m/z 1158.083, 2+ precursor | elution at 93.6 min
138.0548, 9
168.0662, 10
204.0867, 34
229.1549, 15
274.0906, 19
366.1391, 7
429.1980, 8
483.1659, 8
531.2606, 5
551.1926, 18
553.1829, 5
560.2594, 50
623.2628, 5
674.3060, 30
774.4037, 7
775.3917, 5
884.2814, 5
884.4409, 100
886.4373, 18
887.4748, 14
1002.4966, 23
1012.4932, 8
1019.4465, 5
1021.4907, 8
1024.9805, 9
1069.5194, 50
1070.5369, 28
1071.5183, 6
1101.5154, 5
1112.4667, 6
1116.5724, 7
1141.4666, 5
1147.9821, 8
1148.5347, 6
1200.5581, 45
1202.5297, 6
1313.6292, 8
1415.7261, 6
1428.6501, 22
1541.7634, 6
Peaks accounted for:
m/z 560.2594: y4
m/z 674.3060: y5
m/z 884.4409: y7
m/z 1012.4932: y8
m/z 1069.5194: y9
m/z 1200.5581: y10
m/z 1313.6292: y11
m/z 1428.6501: y12
m/z 1541.7634: y13
m/z 774.4037: b7
m/z 887.4748: b8
m/z 1002.4966: b9
m/z 429.1980: int. LAED
Ranked matches:
1) VVLAEDFLDIMGQPINPQC[Carbamidomethyl]R [0.90]
Intensity explained: 58%; Bonds covered: 9 of 19; Protein's organism: Homo sapiens; Peptide ends: one end was not made by the enzyme; Order not shown by the fragments: V1-F7, P14-I15, P17-R20

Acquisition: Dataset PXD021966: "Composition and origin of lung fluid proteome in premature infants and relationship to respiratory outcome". Derived from Homo sapiens. The sample: material: tracheal aspirate; clinical group: intubated premature infant with lung injury. Proteins were proteolysed with trypsin. Measured on Q Exactive (HCD).